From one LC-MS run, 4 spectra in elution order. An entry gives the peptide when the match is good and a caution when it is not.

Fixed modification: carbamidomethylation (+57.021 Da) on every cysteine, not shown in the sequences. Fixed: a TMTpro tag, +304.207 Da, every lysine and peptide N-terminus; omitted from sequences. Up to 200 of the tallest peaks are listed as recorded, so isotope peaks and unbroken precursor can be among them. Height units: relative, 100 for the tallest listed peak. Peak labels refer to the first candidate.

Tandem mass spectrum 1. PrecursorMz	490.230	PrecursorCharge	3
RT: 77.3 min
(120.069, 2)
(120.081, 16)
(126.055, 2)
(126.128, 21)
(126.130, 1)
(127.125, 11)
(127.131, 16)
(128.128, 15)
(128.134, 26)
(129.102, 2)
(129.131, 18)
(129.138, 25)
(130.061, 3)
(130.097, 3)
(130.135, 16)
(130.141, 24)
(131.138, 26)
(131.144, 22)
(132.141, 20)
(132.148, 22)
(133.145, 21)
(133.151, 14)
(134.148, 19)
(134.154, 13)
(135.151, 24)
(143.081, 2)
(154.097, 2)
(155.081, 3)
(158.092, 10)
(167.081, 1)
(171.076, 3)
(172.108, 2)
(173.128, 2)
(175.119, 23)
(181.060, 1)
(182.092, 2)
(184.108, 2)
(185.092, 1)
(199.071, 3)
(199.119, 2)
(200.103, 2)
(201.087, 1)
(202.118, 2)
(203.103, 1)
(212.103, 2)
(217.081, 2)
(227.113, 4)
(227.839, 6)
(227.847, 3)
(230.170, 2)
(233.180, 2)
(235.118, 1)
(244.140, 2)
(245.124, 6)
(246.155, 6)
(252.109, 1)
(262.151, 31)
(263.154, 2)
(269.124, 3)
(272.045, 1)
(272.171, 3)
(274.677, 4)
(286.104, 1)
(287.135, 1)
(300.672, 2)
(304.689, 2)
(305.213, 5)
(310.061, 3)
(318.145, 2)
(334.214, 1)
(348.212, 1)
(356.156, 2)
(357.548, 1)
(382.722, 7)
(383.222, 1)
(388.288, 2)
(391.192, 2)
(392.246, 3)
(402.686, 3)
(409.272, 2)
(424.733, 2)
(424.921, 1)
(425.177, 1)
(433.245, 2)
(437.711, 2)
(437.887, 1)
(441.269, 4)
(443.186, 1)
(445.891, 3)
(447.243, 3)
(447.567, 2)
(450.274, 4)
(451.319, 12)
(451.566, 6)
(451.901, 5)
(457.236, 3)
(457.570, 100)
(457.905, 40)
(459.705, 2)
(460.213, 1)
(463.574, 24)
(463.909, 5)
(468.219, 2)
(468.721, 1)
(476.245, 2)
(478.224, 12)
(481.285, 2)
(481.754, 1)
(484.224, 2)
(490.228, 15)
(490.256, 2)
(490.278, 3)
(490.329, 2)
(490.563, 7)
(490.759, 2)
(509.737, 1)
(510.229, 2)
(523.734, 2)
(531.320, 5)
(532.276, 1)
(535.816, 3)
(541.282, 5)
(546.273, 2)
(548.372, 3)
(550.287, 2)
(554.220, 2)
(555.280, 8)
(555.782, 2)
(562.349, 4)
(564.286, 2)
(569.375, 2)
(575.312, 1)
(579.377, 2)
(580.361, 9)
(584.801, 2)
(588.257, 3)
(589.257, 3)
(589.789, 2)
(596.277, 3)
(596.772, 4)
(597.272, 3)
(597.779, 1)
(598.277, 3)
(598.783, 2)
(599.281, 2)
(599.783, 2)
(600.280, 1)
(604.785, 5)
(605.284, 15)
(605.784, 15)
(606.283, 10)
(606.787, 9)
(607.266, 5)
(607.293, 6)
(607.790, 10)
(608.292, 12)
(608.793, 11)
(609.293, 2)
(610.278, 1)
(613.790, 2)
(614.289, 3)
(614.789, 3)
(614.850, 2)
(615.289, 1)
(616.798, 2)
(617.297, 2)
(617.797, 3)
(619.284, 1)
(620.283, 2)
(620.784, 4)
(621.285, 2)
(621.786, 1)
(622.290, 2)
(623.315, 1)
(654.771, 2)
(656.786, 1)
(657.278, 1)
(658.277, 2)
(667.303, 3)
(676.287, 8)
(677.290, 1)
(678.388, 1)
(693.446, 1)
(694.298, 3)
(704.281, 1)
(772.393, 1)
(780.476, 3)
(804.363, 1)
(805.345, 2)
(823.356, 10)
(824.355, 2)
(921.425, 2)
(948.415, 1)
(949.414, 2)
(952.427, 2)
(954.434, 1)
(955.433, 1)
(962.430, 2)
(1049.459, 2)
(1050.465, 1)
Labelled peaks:
* 175.119 = y1 +R
* 262.151 = y2 +S
* 391.192 = y3 +E
* 478.224 = y4 +S
* 607.266 = y5 +E
* 392.246 = b1 +S
* 274.677 = b2²⁺ +R
* 348.212 = b3²⁺ +F
* 158.092 = y1-NH3
* 244.140 = y2-H2O
* 245.124 = y2-NH3
* 460.213 = y4-H2O
* 589.257 = y5-H2O
* 676.287 = y6-H3PO4
* 823.356 = y7-H3PO4
* 531.320 = b2-NH3
* 678.388 = b3-NH3
* 382.722 = b4-H3PO4²⁺
* 447.243 = b5-H3PO4²⁺
* 555.280 = b7-H3PO4²⁺
* 457.570 = parent-H3PO4³⁺
* 484.224 = parent-H2O³⁺
* 490.228 = parent³⁺
* 199.071 = internal-ES-H2O
* 217.081 = internal-ES
* 120.081 = F immonium
* 305.213 = cleaved tag
* 126.128 = reporter ion
* 126.130 = reporter ion
* 127.125 = reporter ion
* 127.131 = reporter ion
* 128.128 = reporter ion
* 128.134 = reporter ion
* 129.131 = reporter ion
* 129.138 = reporter ion
* 130.135 = reporter ion
* 130.141 = reporter ion
* 131.138 = reporter ion
* 131.144 = reporter ion
* 132.141 = reporter ion
* 132.148 = reporter ion
* 133.145 = reporter ion
* 133.151 = reporter ion
* 134.148 = reporter ion
* 134.154 = reporter ion
* 135.151 = reporter ion
* 263.154 = y2 13C
* 383.222 = b4-H3PO4²⁺ 13C
* 457.905 = parent-H3PO4³⁺ 13C
* 555.782 = b7-H3PO4²⁺ 13C
* 677.290 = y6-H3PO4 13C
* 824.355 = y7-H3PO4 13C
Candidates, best first:
- SRFS[+79.9663]ESESR [99%]
Elemental formula: C51[13C]7H95N16[15N]2O24P; Bonds covered: 8 of 8; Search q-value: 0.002; Protein match: Uncharacterized protein KIAA1671 (KIAA1671, Q9BY89); Neutral mass: 1467.668 Da

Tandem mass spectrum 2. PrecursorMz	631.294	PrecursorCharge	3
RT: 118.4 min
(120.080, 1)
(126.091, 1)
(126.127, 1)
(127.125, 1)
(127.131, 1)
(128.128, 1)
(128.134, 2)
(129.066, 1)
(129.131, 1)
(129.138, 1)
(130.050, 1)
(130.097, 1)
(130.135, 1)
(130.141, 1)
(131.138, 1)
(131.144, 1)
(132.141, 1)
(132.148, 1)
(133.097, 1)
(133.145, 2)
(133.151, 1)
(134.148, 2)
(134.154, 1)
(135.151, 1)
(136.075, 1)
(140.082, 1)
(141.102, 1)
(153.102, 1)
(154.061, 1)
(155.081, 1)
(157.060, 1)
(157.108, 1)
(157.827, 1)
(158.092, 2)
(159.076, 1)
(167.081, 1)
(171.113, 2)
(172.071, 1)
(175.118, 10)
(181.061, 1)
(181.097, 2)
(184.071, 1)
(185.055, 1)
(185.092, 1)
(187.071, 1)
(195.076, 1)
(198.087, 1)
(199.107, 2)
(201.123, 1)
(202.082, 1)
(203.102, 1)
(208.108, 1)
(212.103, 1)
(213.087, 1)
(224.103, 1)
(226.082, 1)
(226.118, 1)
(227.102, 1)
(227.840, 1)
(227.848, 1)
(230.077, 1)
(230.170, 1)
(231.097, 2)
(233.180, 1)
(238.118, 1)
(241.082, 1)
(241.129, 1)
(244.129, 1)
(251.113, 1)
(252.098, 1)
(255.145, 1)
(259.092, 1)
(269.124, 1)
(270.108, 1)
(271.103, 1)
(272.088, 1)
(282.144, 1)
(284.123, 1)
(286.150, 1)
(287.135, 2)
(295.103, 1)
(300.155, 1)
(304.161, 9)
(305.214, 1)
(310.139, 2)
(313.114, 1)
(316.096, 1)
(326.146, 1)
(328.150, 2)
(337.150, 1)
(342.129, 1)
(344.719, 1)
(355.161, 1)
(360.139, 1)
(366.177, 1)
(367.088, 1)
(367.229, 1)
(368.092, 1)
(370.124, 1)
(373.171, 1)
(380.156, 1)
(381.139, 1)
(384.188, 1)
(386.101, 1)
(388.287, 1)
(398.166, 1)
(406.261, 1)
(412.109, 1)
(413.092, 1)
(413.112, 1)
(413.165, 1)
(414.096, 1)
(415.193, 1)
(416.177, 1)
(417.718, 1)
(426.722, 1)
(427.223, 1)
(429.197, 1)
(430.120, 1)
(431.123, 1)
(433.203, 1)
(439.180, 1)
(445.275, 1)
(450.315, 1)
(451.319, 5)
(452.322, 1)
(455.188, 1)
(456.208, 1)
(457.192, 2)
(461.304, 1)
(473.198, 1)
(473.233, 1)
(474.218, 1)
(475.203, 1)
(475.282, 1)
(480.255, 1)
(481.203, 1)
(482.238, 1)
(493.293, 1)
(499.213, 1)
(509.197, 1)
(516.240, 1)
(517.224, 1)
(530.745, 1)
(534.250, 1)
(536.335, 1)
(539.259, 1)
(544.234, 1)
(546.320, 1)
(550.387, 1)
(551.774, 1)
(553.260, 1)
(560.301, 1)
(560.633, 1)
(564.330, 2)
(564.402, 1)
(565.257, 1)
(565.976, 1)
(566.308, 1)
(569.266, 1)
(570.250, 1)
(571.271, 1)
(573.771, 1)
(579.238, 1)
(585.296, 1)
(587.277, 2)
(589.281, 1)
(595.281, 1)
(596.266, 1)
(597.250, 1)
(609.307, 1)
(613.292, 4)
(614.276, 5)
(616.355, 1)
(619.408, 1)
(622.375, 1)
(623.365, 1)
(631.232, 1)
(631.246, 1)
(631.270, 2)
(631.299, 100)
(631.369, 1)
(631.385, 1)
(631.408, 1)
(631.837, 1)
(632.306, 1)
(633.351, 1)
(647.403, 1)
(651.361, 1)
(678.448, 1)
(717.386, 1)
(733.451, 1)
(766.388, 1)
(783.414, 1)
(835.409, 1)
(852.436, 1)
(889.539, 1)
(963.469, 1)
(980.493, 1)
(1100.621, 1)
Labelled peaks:
* 451.319 = y1 +K
* 550.387 = y2 +V
* 717.386 = y3 +S[+79.9663]
* 406.261 = b1 +T
* 493.293 = b2 +S
* 564.330 = b3 +A
* 651.361 = b4 +S
* 766.388 = b5 +D
* 619.408 = y3-H3PO4
* 733.451 = y4-H3PO4
* 367.229 = y4-H3PO4²⁺
* 475.282 = b2-H2O
* 546.320 = b3-H2O
* 633.351 = b4-H2O
* 835.409 = b6-H3PO4
* 963.469 = b7-H3PO4
* 536.335 = a3
* 623.365 = a4
* 305.214 = cleaved tag
* 126.127 = reporter ion
* 127.125 = reporter ion
* 127.131 = reporter ion
* 128.128 = reporter ion
* 128.134 = reporter ion
* 129.131 = reporter ion
* 129.138 = reporter ion
* 130.135 = reporter ion
* 130.141 = reporter ion
* 131.138 = reporter ion
* 131.144 = reporter ion
* 132.141 = reporter ion
* 132.148 = reporter ion
* 133.145 = reporter ion
* 133.151 = reporter ion
* 134.148 = reporter ion
* 134.154 = reporter ion
* 135.151 = reporter ion
* 452.322 = y1 13C
Candidates, best first:
- TSASDS[+79.9663]QNS[+79.9663]VK [90%]
Elemental formula: C59[13C]14H126N16[15N]4O33P2; Bonds covered: 8 of 10; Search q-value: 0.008; Protein match: DNA excision repair protein ERCC-5 (ERCC5, P28715); Neutral mass: 1890.860 Da

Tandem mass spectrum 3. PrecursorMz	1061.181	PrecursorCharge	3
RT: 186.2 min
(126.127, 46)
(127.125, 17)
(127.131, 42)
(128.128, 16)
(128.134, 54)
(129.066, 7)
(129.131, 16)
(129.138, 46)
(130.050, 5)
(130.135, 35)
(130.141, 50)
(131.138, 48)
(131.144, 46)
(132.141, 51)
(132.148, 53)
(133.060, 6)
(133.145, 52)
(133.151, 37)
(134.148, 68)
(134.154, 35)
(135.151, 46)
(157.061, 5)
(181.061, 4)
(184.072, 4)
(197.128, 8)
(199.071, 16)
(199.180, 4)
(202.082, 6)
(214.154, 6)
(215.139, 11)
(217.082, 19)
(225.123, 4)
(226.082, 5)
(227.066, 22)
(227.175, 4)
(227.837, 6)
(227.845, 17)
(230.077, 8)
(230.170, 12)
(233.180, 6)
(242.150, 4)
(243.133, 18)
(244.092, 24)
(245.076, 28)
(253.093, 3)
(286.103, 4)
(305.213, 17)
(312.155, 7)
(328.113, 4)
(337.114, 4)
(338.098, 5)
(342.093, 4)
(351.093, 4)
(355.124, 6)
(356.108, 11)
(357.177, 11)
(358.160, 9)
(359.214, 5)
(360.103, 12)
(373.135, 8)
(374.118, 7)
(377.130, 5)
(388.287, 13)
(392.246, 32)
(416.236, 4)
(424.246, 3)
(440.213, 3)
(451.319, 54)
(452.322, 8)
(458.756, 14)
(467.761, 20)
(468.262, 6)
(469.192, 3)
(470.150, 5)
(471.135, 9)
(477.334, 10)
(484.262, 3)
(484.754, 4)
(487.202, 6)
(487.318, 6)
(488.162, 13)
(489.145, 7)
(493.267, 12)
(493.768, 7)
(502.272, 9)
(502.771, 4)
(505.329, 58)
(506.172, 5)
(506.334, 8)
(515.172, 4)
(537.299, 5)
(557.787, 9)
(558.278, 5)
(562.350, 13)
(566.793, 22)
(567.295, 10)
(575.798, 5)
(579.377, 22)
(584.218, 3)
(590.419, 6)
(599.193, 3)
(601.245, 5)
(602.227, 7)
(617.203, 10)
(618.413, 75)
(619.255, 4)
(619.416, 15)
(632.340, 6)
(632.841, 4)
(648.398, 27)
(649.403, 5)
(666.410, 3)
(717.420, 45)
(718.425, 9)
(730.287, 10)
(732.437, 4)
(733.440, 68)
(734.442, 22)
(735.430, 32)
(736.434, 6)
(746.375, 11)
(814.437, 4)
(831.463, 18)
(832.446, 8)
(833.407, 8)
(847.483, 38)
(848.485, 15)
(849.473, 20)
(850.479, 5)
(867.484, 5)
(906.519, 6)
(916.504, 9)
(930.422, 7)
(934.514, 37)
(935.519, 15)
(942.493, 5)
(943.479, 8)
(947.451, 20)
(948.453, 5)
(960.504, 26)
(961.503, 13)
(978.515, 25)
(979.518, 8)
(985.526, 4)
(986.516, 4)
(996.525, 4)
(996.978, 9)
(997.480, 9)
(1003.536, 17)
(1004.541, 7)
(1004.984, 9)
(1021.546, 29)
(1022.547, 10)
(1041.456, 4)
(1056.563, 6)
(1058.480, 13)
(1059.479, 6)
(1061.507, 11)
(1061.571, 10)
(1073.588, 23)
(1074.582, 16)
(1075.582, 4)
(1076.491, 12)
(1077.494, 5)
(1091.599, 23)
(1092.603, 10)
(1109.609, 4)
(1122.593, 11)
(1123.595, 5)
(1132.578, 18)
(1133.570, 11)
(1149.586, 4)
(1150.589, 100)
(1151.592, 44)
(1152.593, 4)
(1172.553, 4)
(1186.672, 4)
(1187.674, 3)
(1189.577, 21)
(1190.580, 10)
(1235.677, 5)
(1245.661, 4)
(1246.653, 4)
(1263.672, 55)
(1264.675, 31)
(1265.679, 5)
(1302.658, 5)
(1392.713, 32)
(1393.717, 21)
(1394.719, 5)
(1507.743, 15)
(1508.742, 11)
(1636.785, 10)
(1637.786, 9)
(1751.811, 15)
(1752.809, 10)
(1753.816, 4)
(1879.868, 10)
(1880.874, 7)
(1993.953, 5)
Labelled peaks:
* 451.319 = y1 +K
* 579.377 = y2 +Q
* 746.375 = y3 +S[+79.9663]
* 833.407 = y4 +S
* 947.451 = y5 +N
* 1076.491 = y6 +E
* 1189.577 = y7 +L
* 1302.658 = y8 +I
* 392.246 = b1 +S
* 505.329 = b2 +L
* 618.413 = b3 +I
* 733.440 = b4 +D
* 847.483 = b5 +N
* 934.514 = b6 +S
* 1021.546 = b7 +S
* 1150.589 = b8 +E
* 1263.672 = b9 +I
* 1392.713 = b10 +E
* 1507.743 = b11 +D
* 1636.785 = b12 +E
* 1751.811 = b13 +D
* 1879.868 = b14 +Q
* 562.350 = y2-NH3
* 648.398 = y3-H3PO4
* 735.430 = y4-H3PO4
* 849.473 = y5-H3PO4
* 930.422 = y5-NH3
* 978.515 = y6-H3PO4
* 1058.480 = y6-H2O
* 1091.599 = y7-H3PO4
* 1172.553 = y7-NH3
* 487.318 = b2-H2O
* 916.504 = b6-H2O
* 1003.536 = b7-H2O
* 1132.578 = b8-H2O
* 1245.661 = b9-H2O
* 1246.653 = b9-NH3
* 477.334 = a2
* 590.419 = a3
* 906.519 = a6
* 1122.593 = a8
* 1235.677 = a9
* 184.072 = internal-NS-H2O
* 199.071 = internal-SE-H2O
* 199.180 = internal-LI-CO
* 202.082 = internal-NS
* 214.154 = internal-QI-CO
* 215.139 = internal-EI-CO
* 217.082 = internal-SE
* 225.123 = internal-EI-H2O
* 227.066 = internal-ED-H2O
* 227.175 = internal-LI
* 230.077 = internal-DN
* 242.150 = internal-QI
* 243.133 = internal-EI
* 244.092 = internal-DQ
* 245.076 = internal-ED
* 342.093 = internal-DED-H2O
* 355.124 = internal-EDQ-H2O
* 356.108 = internal-EDE-H2O
* 357.177 = internal-DQI
* 358.160 = internal-IED
* 360.103 = internal-DED
* 373.135 = internal-EDQ
* 374.118 = internal-EDE
* 487.202 = internal-EIED
* 488.162 = internal-DEDQ
* 489.145 = internal-EDED
* 305.213 = cleaved tag
* 126.127 = reporter ion
* 127.125 = reporter ion
* 127.131 = reporter ion
* 128.128 = reporter ion
* 128.134 = reporter ion
* 129.131 = reporter ion
* 129.138 = reporter ion
* 130.135 = reporter ion
* 130.141 = reporter ion
* 131.138 = reporter ion
* 131.144 = reporter ion
* 132.141 = reporter ion
* 132.148 = reporter ion
* 133.145 = reporter ion
* 133.151 = reporter ion
* 134.148 = reporter ion
* 134.154 = reporter ion
* 135.151 = reporter ion
* 452.322 = y1 13C
* 506.334 = b2 13C
* 619.416 = b3 13C
* 649.403 = y3-H3PO4 13C
* 734.442 = b4 13C
* 736.434 = y4-H3PO4 13C
* 848.485 = b5 13C
* 850.479 = y5-H3PO4 13C
* 935.519 = b6 13C
* 948.453 = y5 13C
* 979.518 = y6-H3PO4 13C
* 1004.541 = b7-H2O 13C
* 1022.547 = b7 13C
* 1059.479 = y6-H2O 13C
* 1077.494 = y6 13C
* 1092.603 = y7-H3PO4 13C
* 1123.595 = a8 13C
* 1151.592 = b8 13C
* 1152.593 = b8 13C2
* 1190.580 = y7 13C
* 1264.675 = b9 13C
* 1265.679 = b9 13C2
* 1393.717 = b10 13C
* 1394.719 = b10 13C2
* 1508.742 = b11 13C
* 1637.786 = b12 13C
* 1752.809 = b13 13C
* 1753.816 = b13 13C2
* 1880.874 = b14 13C
Candidates, best first:
- SLIDNSSEIEDEDQILENSS[+79.9663]QK [99%]
Elemental formula: C117[13C]14H216N29[15N]4O55P; Bonds covered: 21 of 21; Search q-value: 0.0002; Protein match: Fanconi-associated nuclease 1 (FAN1, Q9Y2M0); Neutral mass: 3180.521 Da

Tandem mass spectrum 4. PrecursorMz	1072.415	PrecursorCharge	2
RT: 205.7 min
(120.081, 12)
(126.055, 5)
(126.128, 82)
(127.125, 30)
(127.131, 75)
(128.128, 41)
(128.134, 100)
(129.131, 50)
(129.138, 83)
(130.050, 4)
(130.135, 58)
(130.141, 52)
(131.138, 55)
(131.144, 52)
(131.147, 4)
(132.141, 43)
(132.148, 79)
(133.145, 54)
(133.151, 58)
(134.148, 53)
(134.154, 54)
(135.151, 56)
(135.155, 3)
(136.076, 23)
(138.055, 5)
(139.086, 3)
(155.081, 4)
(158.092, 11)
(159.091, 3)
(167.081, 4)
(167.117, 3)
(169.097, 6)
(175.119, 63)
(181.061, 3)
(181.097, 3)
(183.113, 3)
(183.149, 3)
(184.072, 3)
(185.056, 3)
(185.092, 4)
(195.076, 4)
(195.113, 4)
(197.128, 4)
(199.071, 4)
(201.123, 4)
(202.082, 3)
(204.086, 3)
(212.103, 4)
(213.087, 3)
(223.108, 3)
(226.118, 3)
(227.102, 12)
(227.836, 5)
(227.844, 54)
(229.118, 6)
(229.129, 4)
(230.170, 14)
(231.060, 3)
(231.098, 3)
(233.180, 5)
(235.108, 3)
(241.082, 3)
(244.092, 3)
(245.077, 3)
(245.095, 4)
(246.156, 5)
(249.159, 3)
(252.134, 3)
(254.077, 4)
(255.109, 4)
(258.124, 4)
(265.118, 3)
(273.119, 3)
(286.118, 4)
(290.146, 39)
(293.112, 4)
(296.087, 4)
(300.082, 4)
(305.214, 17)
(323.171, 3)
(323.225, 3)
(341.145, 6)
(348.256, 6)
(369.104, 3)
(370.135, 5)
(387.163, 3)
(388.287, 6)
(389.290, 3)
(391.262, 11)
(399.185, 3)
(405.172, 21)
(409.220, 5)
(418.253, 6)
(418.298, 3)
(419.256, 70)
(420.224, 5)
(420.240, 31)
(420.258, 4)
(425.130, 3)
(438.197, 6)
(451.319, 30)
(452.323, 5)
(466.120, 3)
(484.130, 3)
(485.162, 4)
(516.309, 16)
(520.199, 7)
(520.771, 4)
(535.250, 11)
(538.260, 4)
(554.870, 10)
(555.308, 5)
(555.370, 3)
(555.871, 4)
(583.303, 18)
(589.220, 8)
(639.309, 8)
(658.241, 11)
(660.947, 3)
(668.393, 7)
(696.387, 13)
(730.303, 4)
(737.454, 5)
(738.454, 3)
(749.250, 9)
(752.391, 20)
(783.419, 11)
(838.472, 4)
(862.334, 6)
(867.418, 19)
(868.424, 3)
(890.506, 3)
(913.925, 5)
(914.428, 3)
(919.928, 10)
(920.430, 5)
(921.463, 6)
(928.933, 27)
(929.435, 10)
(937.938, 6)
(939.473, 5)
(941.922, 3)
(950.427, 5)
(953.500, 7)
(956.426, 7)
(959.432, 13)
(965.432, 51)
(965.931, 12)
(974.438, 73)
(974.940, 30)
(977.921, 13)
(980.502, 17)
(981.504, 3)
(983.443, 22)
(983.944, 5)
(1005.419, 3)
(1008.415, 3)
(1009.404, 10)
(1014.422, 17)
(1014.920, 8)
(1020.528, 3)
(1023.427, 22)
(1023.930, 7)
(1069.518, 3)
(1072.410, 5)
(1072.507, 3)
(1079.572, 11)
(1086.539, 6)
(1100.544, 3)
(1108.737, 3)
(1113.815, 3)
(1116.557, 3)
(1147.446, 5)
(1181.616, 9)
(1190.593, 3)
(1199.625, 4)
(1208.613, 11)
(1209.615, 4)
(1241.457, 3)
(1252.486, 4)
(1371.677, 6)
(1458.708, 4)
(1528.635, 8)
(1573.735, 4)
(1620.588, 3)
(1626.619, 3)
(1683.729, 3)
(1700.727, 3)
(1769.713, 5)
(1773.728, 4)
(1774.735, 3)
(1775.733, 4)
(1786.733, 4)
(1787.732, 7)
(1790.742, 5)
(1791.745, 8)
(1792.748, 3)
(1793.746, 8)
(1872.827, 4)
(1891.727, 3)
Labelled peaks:
* 175.119 = y1 +R
* 290.146 = y2 +D
* 405.172 = y3 +D
* 520.199 = y4 +D
* 420.240 = b1 +D
* 583.303 = b2 +Y
* 696.387 = b3 +L
* 783.419 = b4 +S
* 158.092 = y1-NH3
* 273.119 = y2-NH3
* 387.163 = y3-H2O
* 589.220 = y5-H3PO4
* 749.250 = y6-H3PO4
* 862.334 = y7-H3PO4
* 1009.404 = y8-H3PO4
* 1626.619 = y13-H3PO4
* 939.473 = b6-H3PO4
* 1086.539 = b7-H3PO4
* 1199.625 = b8-H3PO4
* 555.308 = a2
* 668.393 = a3
* 1023.427 = parent-H3PO4²⁺
* 1072.410 = parent²⁺
* 120.081 = F immonium
* 136.076 = Y immonium
* 305.214 = cleaved tag
* 126.128 = reporter ion
* 127.125 = reporter ion
* 127.131 = reporter ion
* 128.128 = reporter ion
* 128.134 = reporter ion
* 129.131 = reporter ion
* 129.138 = reporter ion
* 130.135 = reporter ion
* 130.141 = reporter ion
* 131.138 = reporter ion
* 131.144 = reporter ion
* 131.147 = reporter ion
* 132.141 = reporter ion
* 132.148 = reporter ion
* 133.145 = reporter ion
* 133.151 = reporter ion
* 134.148 = reporter ion
* 134.154 = reporter ion
* 135.151 = reporter ion
* 135.155 = reporter ion
* 1023.930 = parent-H3PO4²⁺ 13C
Candidates, best first:
- DYLSS[+79.9663]SFLCS[+79.9663]DDDR [50%]
- DYLSSS[+79.9663]FLCS[+79.9663]DDDR [45%]
Too few site-determining ions to place the modification firmly.
Protein match: Serine/threonine-protein kinase greatwall (MASTL, Q96GX5); Neutral mass: 2142.815 Da

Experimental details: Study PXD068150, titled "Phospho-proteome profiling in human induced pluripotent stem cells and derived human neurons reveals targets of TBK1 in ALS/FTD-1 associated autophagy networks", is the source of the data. Sample source (organism): Homo sapiens. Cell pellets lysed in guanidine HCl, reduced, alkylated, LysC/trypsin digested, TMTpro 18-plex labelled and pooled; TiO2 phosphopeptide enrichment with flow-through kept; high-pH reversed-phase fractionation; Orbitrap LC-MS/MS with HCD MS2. Sample details: method: TMTpro 18-plex, Orbitrap HCD MS2. The sample was digested using trypsin. MS2 fragmentation method: HCD.